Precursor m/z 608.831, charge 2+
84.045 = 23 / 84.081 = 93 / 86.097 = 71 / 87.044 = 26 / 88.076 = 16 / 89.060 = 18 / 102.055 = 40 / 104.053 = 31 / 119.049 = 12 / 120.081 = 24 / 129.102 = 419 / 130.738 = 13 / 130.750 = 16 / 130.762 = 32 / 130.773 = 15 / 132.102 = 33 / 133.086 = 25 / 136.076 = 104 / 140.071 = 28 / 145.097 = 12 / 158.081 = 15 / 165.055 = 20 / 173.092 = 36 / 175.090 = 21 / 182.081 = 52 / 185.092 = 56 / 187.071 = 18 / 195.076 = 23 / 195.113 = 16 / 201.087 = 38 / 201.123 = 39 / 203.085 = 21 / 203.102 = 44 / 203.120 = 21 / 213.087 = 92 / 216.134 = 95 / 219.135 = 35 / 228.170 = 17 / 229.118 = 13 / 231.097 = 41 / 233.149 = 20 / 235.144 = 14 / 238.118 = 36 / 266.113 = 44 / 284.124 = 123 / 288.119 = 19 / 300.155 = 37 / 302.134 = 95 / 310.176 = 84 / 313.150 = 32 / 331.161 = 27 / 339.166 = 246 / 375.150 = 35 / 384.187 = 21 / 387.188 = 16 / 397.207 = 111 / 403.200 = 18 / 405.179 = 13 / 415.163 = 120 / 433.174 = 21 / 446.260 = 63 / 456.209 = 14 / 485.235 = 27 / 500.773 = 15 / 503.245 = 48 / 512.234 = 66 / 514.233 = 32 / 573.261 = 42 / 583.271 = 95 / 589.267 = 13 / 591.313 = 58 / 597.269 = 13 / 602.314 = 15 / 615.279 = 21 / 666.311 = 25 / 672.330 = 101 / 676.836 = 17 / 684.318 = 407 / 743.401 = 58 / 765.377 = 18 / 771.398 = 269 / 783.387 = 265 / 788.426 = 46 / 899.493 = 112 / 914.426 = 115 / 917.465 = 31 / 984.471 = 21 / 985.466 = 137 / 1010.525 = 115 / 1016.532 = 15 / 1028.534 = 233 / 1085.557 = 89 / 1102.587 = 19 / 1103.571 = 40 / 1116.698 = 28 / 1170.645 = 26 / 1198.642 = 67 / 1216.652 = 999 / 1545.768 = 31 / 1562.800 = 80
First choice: RESAEVVKEGL, probability 0.99
Modified residues: none
Precursor neutral mass: 1215.647 Da
Fragment assignments: p+ at 1216.652, b7+ at 771.398, b9+ at 1028.534, b9-H2O+ at 1010.525, b8+ at 899.493, b6+ at 672.330, K-NH3 immonium at 84.081, b10+ at 1085.557, L/I immonium at 86.097, y4+ at 446.260, a7+ at 743.401, b5+ at 573.261, E immonium at 102.055, y3-H2O+ at 300.155, y1+ at 132.102, E-H2O immonium at 84.045
Apparently also in the isolation window: ETAMVTADSKY [z=2] - y1+ at 182.081, b2+ at 231.097, b3+ at 302.134, y2+ at 310.176, y3+ at 397.207, b4+ at 433.174, y4+ at 512.234, y5+ at 583.271, y6+ at 684.318, y7+ at 783.387, y8+ at 914.426, y9+ at 985.466

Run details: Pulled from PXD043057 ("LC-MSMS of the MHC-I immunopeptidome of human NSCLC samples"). organism=Homo sapiens. Recorded for this sample: material: lung tumor tissue; clinical group: non-small cell lung carcinoma; extract: MHC class I immunoprecipitation (W6/32), eluted peptides. The experiment did not involve protease digestion of the sample. Instrument | orbitrap.